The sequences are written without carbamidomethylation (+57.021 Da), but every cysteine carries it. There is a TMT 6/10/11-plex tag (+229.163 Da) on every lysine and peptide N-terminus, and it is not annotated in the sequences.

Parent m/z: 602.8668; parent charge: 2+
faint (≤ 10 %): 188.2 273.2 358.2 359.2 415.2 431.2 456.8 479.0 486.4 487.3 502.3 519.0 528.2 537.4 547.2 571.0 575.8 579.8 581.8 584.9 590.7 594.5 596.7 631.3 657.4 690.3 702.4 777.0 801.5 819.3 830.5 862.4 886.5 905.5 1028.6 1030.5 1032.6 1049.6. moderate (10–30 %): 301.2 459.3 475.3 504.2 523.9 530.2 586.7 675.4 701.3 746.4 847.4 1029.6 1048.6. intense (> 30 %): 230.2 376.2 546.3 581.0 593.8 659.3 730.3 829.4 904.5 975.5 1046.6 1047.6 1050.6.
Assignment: AGTAEAVK
Certainty: 0.99
Monoisotopic mass: 1203.7229 Da
Cleavages seen: 7 of 7
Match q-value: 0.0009
Peptide ends: one end was not made by the enzyme
Annotated peaks: 376.2 y1 | 475.3 y2 | 546.3 y3 | 675.4 y4 | 746.4 y5 | 847.4 y6 | 904.5 y7 | 301.2 b1 | 358.2 b2 | 459.3 b3 | 530.2 b4 | 659.3 b5 | 730.3 b6 | 829.4 b7 | 657.4 y4-H2O | 886.5 y7-H2O | 273.2 a1 | 431.2 a3 | 502.3 a4 | 631.3 a5 | 801.5 a7 | 593.8 parent-H2O++ | 547.2 y3 isotope | 905.5 y7 isotope

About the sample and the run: Species: Rattus norvegicus. The sample: strain: Han Wistar (RjHan:WI); time: 12 weeks on diet; diet: CDAA and CSAA animals mixed in one TMT plex. Proteins were subjected to digestion with trypsin. Tandem mass spectra were obtained on Orbitrap Fusion Lumos by means of CID fragmentation. The fragment scans are low resolution (about ±0.5 m/z).